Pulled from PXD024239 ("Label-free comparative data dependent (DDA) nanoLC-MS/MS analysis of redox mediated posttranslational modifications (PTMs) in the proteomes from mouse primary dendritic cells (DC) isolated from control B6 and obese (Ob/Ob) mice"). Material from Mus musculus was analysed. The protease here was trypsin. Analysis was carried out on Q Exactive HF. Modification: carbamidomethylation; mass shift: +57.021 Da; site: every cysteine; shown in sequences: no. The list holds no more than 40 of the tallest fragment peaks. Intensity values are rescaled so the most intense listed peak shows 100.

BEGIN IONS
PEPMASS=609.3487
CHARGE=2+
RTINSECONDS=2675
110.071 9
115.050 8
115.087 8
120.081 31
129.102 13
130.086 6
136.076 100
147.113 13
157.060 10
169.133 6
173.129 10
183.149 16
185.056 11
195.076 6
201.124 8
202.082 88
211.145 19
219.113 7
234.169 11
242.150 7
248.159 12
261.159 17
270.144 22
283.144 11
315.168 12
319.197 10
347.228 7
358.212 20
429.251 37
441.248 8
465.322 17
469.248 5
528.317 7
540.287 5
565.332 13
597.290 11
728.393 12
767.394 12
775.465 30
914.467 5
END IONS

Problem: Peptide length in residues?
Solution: Its length is 11 residues.

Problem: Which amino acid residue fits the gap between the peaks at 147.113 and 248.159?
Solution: The residue matching the gap of 101.046 is threonine (T), residue mass 101.048.

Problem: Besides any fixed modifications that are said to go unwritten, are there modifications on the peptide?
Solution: The answer is no.

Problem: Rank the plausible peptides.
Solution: SNIQPIFAVTK [secure]

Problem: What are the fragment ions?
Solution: 120.081 = immonium F; 129.102 = y1-H2O; 130.086 = y1-NH3; 147.113 = y1; 185.056 = b2-NH3; 202.082 = b2; 248.159 = y2; 315.168 = b3; 347.228 = y3; 358.212 = int(PIF); 429.251 = int(PIFA); 528.317 = int(PIFAV); 540.287 = b5; 565.332 = y5; 775.465 = y7

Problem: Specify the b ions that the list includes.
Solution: b2, b3 and b5.